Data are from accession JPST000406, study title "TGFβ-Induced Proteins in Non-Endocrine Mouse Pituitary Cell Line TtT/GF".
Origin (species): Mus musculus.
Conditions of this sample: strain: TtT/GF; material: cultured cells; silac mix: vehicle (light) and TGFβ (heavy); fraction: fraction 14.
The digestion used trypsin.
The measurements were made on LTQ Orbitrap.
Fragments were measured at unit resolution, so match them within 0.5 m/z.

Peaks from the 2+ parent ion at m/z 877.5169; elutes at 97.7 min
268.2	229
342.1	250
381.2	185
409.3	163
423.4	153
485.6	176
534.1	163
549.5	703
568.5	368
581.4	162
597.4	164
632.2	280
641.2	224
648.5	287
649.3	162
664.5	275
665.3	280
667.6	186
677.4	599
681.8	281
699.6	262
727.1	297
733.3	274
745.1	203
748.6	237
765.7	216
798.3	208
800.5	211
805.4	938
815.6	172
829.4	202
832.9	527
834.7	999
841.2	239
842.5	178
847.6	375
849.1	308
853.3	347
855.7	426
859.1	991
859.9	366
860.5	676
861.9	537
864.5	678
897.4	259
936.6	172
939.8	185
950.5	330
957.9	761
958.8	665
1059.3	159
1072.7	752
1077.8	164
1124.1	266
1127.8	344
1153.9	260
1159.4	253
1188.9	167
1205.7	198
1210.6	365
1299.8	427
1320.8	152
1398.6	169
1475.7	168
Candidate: ELLVNLNPIAQPLASR(+6.02)
Probability: 99%
Other candidates: none found
Modified residues: a heavy SILAC label on R16; Chemical formula: C72[13C]6H134N22O23; Matched intensity: 19%; Backbone bonds with an ion: 7 of 15; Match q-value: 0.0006; Species: Mus musculus; Observed mass: 1753.019 Da
Peak identities:
268.2	229 y2
342.1	250 unassigned
381.2	185 unassigned
409.3	163 unassigned
423.4	153 unassigned
485.6	176 unassigned
534.1	163 unassigned
549.5	703 y5
568.5	368 unassigned
581.4	162 unassigned
597.4	164 unassigned
632.2	280 unassigned
641.2	224 unassigned
648.5	287 unassigned
649.3	162 unassigned
664.5	275 b6-H2O
665.3	280 unassigned
667.6	186 unassigned
677.4	599 y6
681.8	281 unassigned
699.6	262 unassigned
727.1	297 unassigned
733.3	274 unassigned
745.1	203 unassigned
748.6	237 y7
765.7	216 unassigned
798.3	208 unassigned
800.5	211 unassigned
805.4	938 unassigned
815.6	172 unassigned
829.4	202 unassigned
832.9	527 unassigned
834.7	999 unassigned
841.2	239 unassigned
842.5	178 unassigned
847.6	375 unassigned
849.1	308 unassigned
853.3	347 unassigned
855.7	426 unassigned
859.1	991 unassigned
859.9	366 unassigned
860.5	676 unassigned
861.9	537 y8
864.5	678 unassigned
897.4	259 unassigned
936.6	172 unassigned
939.8	185 unassigned
950.5	330 unassigned
957.9	761 unassigned
958.8	665 unassigned
1059.3	159 unassigned
1072.7	752 y10
1077.8	164 b10
1124.1	266 unassigned
1127.8	344 unassigned
1153.9	260 unassigned
1159.4	253 unassigned
1188.9	167 unassigned
1205.7	198 b11
1210.6	365 unassigned
1299.8	427 y12
1320.8	152 unassigned
1398.6	169 unassigned
1475.7	168 unassigned